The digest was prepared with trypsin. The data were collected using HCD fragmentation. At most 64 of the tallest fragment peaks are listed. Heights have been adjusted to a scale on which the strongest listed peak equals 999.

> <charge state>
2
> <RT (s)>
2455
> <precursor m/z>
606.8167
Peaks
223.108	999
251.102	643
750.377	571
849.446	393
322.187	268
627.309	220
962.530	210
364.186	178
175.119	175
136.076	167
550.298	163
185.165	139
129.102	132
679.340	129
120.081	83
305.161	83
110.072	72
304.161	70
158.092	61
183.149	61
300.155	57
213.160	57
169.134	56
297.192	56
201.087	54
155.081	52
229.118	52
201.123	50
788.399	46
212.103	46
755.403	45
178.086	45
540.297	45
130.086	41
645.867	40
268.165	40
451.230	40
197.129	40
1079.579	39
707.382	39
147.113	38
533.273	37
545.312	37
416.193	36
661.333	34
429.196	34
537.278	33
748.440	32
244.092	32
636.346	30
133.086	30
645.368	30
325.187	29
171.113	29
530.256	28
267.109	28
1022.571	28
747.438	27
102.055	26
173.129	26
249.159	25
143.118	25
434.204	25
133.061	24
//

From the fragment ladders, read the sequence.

For precursor m/z 606.8167 and charge 2+: neutral mass 1211.619 Da.

Reading from the C-terminal end, the y series starts at water plus a proton (19.018):
y1 175.119: +156.101 = R
y2 322.187: +147.068 = F
y3 451.230: +129.043 = E
y4 550.298: +99.068 = V
y5 679.340: +129.042 = E
y6 750.377: +71.037 = A
y7 849.446: +99.069 = V
y8 962.530: +113.084 = L/I
Mass difference, last y ion to MH+: 250.10 = a gap that may be S + Y (this step gives no order)

From a start of one proton (1.007), the b ions read from the N-terminal end:
b2 251.102: +250.095 = a gap that may be S + Y (this step gives no order)
b3 364.186: +113.084 = L/I

Combined: [250.095 Da]LVAEVEFR. These steps give only the mass of each gap. Any L could be I.

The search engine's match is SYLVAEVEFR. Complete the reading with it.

250.095 = SY (calculated 250.095)
Whole peptide: calculated 1211.619 Da, measured 1211.619.

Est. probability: 0.99
Ions assigned:
- y1, 175.12
- y2, 322.19
- y3, 451.23
- y4, 550.30
- y5, 679.34
- y6, 750.38
- y7, 849.45
- y8, 962.53
- b2, 251.10
- b3, 364.19
- y1-NH3, 158.09
- y2-NH3, 305.16
- y3-NH3, 434.20
- y4-NH3, 533.27
- y5-H2O, 661.33
- a2, 223.11
- int VA-CO, 143.12
- int VA, 171.11
- int LV-CO, 185.17
- int AE, 201.09
- int EV-CO, 201.12
- int LV, 213.16
- int EV, 229.12
- int VAE, 300.16
- int AEVE, 429.20
- E immonium, 102.06
- F immonium, 120.08
- Y immonium, 136.08
Likely co-fragmented peptide: KM(ox)GLVDQLVEPLGPGLKPPEER, 4+, precursor 605.33. Ions: y2 304.16, y4 530.26, b5 545.31, y5 627.31, y6 755.40, b7 788.40, y10 1079.58